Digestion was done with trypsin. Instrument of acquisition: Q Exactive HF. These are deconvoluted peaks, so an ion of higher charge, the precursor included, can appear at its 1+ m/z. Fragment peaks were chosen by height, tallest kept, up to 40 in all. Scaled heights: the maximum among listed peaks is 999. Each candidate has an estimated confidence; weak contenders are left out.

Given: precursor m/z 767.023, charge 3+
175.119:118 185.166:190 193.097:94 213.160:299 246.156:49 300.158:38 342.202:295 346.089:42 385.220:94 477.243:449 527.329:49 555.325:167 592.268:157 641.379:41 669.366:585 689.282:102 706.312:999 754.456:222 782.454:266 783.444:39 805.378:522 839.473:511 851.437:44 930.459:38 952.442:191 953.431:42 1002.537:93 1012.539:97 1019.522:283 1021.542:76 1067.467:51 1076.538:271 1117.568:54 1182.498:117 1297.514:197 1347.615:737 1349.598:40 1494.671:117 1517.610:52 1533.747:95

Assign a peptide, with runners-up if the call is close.
  RVEGLNIGYDDDFVNDGSSAR (99%)

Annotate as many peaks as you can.
m/z 706.312: y7+
m/z 1347.615: b12+
m/z 669.366: b6+
m/z 805.378: y8+
m/z 839.473: b8+
m/z 477.243: y5+
m/z 782.454: b7+
m/z 754.456: a7+
m/z 1297.514: y12+
m/z 952.442: y9+
m/z 555.325: b5+
m/z 592.268: y6+
m/z 175.119: y1+
m/z 1494.671: b13+
m/z 1182.498: y11+
m/z 689.282: y7-NH3+
m/z 385.220: b3+
m/z 1002.537: b9+
m/z 1117.568: b10+
m/z 1517.610: y14+
m/z 1067.467: y10+
m/z 246.156: y2+
m/z 527.329: a5+
m/z 346.089: int DDD

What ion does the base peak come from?
Identity of m/z 706.312: y7+ - the last 7 residues (NDGSSAR), charge 1+.

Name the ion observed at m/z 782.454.
The peak at m/z 782.454 is assigned to b7+, which represents the first 7 residues (RVEGLNI), charge 1+.